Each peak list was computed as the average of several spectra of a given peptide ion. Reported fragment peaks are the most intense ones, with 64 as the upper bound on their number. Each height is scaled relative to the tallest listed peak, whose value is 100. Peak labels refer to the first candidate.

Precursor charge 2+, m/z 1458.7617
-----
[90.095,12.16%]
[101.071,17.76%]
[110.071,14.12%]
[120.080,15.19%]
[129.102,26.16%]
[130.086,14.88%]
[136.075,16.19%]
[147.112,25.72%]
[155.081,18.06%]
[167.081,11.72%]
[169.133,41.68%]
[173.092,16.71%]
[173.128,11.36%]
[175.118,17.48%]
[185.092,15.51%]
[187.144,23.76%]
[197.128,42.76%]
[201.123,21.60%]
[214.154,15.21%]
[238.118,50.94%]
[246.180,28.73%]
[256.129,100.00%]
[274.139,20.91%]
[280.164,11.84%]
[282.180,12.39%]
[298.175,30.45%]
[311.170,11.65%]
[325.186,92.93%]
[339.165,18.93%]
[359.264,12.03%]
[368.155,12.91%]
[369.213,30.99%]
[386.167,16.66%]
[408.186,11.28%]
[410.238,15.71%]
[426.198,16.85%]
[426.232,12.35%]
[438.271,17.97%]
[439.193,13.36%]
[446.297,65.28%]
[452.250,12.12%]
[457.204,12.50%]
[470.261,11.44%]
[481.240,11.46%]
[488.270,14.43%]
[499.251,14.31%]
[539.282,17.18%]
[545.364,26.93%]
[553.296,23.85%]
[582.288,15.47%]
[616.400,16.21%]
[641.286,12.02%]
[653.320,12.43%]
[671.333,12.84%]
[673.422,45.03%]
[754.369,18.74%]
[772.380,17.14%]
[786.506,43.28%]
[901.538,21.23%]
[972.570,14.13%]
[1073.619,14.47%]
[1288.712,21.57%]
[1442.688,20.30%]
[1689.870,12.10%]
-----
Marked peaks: 101.071 [immonium Q]; 129.102 [y1-H2O]; 130.086 [y1-NH3]; 147.112 [y1]; 155.081 [b2-H2O]; 169.133 [int PV-CO]; 173.092 [b2]; 173.128 [int SL-CO]; 197.128 [int PV]; 201.123 [int SL]; 246.180 [y2]; 256.129 [b3-H2O]; 274.139 [b3]; 280.164 [int TPV-H2O]; 298.175 [int TPV]; 325.186 [int PVQ]; 359.264 [y3]; 369.213 [b4-H2O]; 426.232 [int TPVQ]; 438.271 [int PVQI]; 446.297 [y4]; 470.261 [b5-H2O]; 488.270 [b5]; 545.364 [y5]; 553.296 [int PVQID]; 616.400 [y6]; 671.333 [b8-H2O]; 673.422 [y7]; 772.380 [b9-H2O]; 786.506 [y8]; 901.538 [y9]; 972.570 [y10]; 1073.619 [y11]; 1288.712 [y14]; 1689.870 [y18]
Best match: ATTITSGGTPVQIDNTAGSATAN(+0.98)LGAVSLVK
Estimated confidence: very strong, 99%
Mods: deamidation on N23
Chemical formula: C123H210N34O47
Monoisotopic mass: 2915.5088 Da
Bonds covered: 16 of 30
Protein match: Flagellin (fliC, P04949)

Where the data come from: Sample from Escherichia coli. Fragmentation method: HCD.